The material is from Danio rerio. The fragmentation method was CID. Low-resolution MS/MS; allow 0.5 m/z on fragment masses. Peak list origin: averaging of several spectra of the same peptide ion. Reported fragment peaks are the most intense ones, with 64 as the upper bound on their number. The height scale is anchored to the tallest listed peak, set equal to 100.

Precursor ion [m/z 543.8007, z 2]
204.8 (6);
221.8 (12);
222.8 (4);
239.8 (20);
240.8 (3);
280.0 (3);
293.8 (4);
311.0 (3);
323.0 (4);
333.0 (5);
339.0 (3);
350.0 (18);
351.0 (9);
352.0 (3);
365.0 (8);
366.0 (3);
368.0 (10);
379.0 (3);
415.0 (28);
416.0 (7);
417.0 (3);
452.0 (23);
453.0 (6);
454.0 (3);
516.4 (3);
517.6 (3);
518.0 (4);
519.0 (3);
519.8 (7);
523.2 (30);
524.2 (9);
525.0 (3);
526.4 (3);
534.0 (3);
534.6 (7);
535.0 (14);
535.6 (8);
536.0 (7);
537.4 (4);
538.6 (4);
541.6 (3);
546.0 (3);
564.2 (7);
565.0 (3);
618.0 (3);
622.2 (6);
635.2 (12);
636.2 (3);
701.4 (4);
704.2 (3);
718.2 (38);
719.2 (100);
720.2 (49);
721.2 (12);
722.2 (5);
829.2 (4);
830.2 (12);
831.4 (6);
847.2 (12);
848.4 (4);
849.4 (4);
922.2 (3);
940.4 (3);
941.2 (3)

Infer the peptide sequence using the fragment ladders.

The precursor at m/z 543.8007, charge 2+, has a neutral mass of 1085.587 Da.

y series, C-terminal end first, starting from the mass of water plus a proton (19.018):
y(n) 365.0: +346.0 = a gap that this step does not resolve
y(n) 452.0: +87.0 = S
y(n) 523.2: +71.2 = A
y(n) 622.2: +99.0 = V
y(n) 719.2: +97.0 = P
y(n) 847.2: +128.0 = K/Q
Step from the final y ion to the whole peptide (MH+): 239.4 = a gap that this step does not resolve

We read the b series from the N-terminus, starting from a proton (1.007):
b(n) 239.8: +238.8 = a gap that this step does not resolve
b(n) 368.0: +128.2 = K/Q
b(n) 564.2: +196.2 = tentatively P + V, order unknown
b(n) 635.2: +71.0 = A
b(n) 940.4: +305.2 = a gap that this step does not resolve
End of the b ladder to MH+ - H2O: 128.2 = K/Q

b 940.4 plus y 365.0 differs from the neutral mass plus two protons by 217.8 = tentatively A + F, or A + M(+15.99), or C + D, or M + S, order unknown

Together the steps give [238.8](K/Q)PVAS[217.8](K/Q), with each open stretch written as its mass.

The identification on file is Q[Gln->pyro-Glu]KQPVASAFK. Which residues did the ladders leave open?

238.8 Da is Q[Gln->pyro-Glu]K, whose residues add up to 239.127.
217.8 Da is AF, whose residues add up to 218.106.
Total: 1085.587 Da calculated, 1085.587 Da from the precursor.

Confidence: confident
Identified fragments:
221.8 b_2-H2O
239.8 b_2
350.0 b_3-H2O
365.0 y_3
368.0 b_3
415.0 y_8-H2O(2+)
452.0 y_4
453.0 y_4 M+1
523.2 y_5
524.2 y_5 M+1
535.6 p-NH3(2+)
564.2 b_5
622.2 y_6
635.2 b_6
636.2 b_6 M+1
704.2 b_7-H2O
719.2 y_7
720.2 y_7 M+1
829.2 y_8-H2O
830.2 y_8-NH3
847.2 y_8
922.2 b_9-H2O
940.4 b_9